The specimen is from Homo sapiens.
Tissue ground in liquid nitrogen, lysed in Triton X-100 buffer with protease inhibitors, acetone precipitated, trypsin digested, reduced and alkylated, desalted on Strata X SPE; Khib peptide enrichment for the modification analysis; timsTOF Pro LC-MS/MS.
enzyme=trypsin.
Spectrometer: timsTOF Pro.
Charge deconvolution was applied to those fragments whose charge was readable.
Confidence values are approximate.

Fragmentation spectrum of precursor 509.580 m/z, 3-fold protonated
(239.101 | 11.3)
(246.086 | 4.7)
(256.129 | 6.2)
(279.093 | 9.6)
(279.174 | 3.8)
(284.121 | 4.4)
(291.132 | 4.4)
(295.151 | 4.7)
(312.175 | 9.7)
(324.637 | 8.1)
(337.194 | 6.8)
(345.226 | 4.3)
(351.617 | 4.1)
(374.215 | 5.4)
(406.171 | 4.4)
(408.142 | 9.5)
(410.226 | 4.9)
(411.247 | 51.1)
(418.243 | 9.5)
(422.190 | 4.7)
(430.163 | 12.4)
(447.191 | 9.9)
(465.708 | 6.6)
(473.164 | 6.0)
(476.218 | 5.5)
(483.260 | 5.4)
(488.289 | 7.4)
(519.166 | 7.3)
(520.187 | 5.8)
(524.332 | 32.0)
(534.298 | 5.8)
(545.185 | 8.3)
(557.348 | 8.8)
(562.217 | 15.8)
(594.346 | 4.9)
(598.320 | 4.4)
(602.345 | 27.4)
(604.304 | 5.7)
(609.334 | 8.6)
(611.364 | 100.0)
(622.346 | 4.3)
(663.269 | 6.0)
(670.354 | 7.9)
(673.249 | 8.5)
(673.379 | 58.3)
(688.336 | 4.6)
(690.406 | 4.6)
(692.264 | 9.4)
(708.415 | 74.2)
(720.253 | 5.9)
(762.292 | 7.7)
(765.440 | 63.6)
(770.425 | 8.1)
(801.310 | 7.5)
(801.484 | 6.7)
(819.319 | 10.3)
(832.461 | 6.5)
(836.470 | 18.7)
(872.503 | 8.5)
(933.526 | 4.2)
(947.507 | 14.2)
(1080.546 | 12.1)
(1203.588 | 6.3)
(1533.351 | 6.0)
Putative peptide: (+26)-QEYDEAGPSIVHR (prob. 85%); alternatively another sequence or form (prob. 15%)
Modified residues: an acetaldehyde adduct on the N-terminus; Explained intensity: 61%; Bond coverage: 10 of 12; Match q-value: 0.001
Fragment ions: 611.36 y5, 708.42 y6, 765.44 y7, 411.25 y3, 524.33 y4, 836.47 y8, 562.22 b4, 947.51 y9-H2O, 430.16 b3-NH3, 1080.55 y10, 819.32 b7, 447.19 b3, 312.18 y2, 408.14 int. EYD, 673.25 b5-H2O, 545.19 b4-NH3, 762.29 b6, 801.31 b7-H2O, 256.13 a2, 374.22 y7-H2O²⁺, 483.26 y9²⁺, 410.23 y8-NH3²⁺, 594.35 y5-NH3, 295.15 y2-NH3, 690.41 y6-H2O, 284.12 b2